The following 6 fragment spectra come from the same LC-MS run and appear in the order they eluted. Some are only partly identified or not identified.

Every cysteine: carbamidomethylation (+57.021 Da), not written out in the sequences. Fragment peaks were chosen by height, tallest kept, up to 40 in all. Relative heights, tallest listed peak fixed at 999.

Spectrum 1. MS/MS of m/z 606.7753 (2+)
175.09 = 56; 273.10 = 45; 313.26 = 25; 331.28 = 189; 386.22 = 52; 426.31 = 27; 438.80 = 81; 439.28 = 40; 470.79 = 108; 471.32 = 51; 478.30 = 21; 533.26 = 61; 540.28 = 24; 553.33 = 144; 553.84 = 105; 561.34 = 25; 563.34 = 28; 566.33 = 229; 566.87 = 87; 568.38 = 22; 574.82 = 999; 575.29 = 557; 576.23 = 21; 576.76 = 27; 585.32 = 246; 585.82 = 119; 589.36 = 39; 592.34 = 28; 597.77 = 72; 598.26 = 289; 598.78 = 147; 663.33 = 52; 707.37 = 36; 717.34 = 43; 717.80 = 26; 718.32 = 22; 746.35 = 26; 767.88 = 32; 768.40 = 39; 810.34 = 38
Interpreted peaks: {"175.09": "y1 +R", "331.28": "y2 +R", "470.79": "y7 2+", "273.10": "b3 +[Carbamyl]-GGD", "386.22": "b4 +L", "533.26": "b5 +M[Oxidation]", "313.26": "y2-H2O", "592.34": "y4-NH3", "663.33": "y5-NH3", "810.34": "y6-NH3", "597.77": "parent-H2O 2+"}
Likeliest peptide: [Carbamyl]-GGDLM[Oxidation]AYDRR
How sure: 90%
Other contenders: none in contention
Explained intensity: 17%
Bond coverage: 5 of 9

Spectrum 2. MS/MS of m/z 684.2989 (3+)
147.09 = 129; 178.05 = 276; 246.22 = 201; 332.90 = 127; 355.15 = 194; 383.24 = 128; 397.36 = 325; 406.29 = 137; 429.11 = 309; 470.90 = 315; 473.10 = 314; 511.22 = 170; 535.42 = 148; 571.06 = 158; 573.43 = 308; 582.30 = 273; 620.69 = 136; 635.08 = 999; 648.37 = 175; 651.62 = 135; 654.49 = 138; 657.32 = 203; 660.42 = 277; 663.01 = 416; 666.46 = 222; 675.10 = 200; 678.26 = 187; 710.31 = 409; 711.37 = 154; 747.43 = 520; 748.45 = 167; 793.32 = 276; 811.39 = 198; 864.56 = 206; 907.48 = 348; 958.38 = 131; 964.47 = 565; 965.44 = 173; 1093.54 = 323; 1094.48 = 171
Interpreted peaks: {"147.09": "y1 +K", "246.22": "y2 +V", "573.43": "y5 +PMV", "660.42": "y6 +S", "747.43": "y7 +S", "907.48": "y8 +C", "964.47": "y9 +G", "1093.54": "y10 +E", "620.69": "y11 2+ +M[Oxidation]", "383.24": "b3 +[Carbamyl]-AMH", "511.22": "b4 +Q", "582.30": "b5 +A", "710.31": "b6 +Q", "811.39": "b7 +T", "406.29": "b7 2+", "958.38": "b8 +M[Oxidation]", "793.32": "b7-H2O", "535.42": "b9-H2O 2+", "355.15": "a3", "711.37": "b6 13C", "748.45": "y7 13C", "965.44": "y9 13C", "1094.48": "y10 13C"}
Likeliest peptide: [Carbamyl]-AMHQAQTM[Oxidation]EGCSSPMVVK
How sure: 80%
Other contenders: none in contention

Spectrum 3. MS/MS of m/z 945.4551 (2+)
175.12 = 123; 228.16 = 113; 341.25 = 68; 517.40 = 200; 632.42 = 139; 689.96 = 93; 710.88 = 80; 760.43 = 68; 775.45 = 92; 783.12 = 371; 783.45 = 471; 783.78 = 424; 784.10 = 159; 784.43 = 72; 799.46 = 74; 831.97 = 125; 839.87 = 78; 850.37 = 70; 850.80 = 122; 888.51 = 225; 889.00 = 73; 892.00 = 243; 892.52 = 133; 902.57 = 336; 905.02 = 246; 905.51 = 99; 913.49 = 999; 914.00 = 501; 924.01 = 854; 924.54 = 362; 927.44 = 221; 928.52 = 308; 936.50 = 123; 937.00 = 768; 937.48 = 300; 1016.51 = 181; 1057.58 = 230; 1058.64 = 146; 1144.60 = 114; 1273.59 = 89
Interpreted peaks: {"175.12": "y1 +R", "517.40": "y4 +QVD", "632.42": "y5 +D", "760.43": "y6 +Q", "888.51": "y7 +Q", "1016.51": "y8 +Q", "1144.60": "y9 +K", "1273.59": "y10 +E", "710.88": "y11 2+ +M[Oxidation]", "775.45": "y12 2+ +E", "831.97": "y13 2+ +I", "228.16": "b2 +[Carbamyl]-AL", "341.25": "b3 +I", "936.50": "parent-H2O 2+"}
Likeliest peptide: [Carbamyl]-ALIEM[Oxidation]EKQQQDQVDR
How sure: 75%
Other contenders: none in contention

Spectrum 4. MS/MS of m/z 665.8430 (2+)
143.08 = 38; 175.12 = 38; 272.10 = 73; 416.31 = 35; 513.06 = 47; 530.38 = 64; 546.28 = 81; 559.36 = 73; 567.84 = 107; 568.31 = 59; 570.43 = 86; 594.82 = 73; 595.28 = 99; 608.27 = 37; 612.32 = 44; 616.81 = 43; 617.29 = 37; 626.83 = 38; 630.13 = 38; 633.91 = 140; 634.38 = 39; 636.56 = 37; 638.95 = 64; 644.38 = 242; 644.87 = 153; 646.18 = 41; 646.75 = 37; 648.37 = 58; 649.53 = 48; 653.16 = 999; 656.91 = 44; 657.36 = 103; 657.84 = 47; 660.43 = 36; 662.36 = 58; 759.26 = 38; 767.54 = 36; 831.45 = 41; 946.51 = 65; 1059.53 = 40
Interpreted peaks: {"570.43": "y5", "831.45": "y7 +NM[Oxidation]", "416.31": "y7 2+", "946.51": "y8 +D", "1059.53": "y9 +L", "530.38": "y9 2+", "595.28": "y10 2+ +E", "143.08": "b1 +[Carbamyl]-V", "272.10": "b2 +E", "656.91": "parent-H2O 2+"}
Likeliest peptide: [Carbamyl]-VELDNM[Oxidation]PLRGK
How sure: 40%
Other contenders: none in contention

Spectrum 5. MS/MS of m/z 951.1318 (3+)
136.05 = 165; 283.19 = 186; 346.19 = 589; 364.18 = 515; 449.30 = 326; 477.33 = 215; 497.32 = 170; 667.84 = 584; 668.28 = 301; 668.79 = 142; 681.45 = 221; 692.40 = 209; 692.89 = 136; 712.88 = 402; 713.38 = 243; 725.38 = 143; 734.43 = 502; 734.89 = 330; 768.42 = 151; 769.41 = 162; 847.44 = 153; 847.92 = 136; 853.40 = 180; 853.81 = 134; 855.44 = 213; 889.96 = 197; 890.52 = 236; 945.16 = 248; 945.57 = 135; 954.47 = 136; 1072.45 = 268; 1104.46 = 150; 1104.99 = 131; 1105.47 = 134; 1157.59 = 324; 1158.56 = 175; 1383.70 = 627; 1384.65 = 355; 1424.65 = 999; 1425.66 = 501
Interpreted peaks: {"1157.59": "y10", "1383.70": "y12 +PE", "692.40": "y12 2+", "889.96": "y16 2+", "954.47": "y17 2+ +E", "1104.46": "y21 2+", "734.89": "b16 2+", "847.92": "b18 2+ +PE", "855.44": "b26 3+", "497.32": "y4-H2O", "713.38": "y6-H2O", "283.19": "b3-H2O", "945.16": "parent-H2O 3+", "1158.56": "y10 13C", "1384.65": "y12 13C"}
Likeliest peptide: [Carbamyl]-AEGGASKGGGEEPGKLPEPAEEESQVLR
How sure: 20%
Other contenders: AEGGASK[Carbamyl]GGGEEPGKLPEPAEEESQVLR [5%]

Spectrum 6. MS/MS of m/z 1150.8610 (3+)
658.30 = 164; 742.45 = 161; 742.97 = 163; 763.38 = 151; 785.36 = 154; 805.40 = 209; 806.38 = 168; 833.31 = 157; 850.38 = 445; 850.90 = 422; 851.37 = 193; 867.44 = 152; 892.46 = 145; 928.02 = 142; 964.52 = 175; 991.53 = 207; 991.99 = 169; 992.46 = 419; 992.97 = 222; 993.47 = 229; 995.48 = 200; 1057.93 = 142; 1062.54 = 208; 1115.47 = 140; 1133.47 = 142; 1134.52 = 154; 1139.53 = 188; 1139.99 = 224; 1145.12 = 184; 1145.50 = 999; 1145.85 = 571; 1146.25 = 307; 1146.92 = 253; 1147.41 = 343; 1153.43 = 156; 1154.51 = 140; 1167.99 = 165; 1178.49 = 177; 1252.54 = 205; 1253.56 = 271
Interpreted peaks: {"833.31": "y8", "991.53": "y10 +SA", "1062.54": "y11 +A", "992.46": "y20 2+", "658.30": "b6", "805.40": "b7 +F", "892.46": "b8 +S", "1153.43": "b10 +TC", "1252.54": "b11 +V", "763.38": "b14 2+ +TN[Deamidated]G", "1145.12": "parent-H2O 3+", "1154.51": "b10 13C"}
Likeliest peptide: RGSDELFSTCVTN[Deamidated]GPFIMSSNSASAANGNDSKK
How sure: 40%
Other contenders: RGSDELFSTCVTNGPFIMSSNSASAANGNDSKK as its M+1 isotope [35%]; RGSDELFSTCVTNGPFIMSSNSASAAN[Deamidated]GNDSKK [5%]

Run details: Species of origin: Homo sapiens. Cleaved with trypsin. Instrument and fragmentation method: Orbitrap Fusion Lumos, HCD. Fragments were measured at unit resolution, so match them within 0.5 m/z.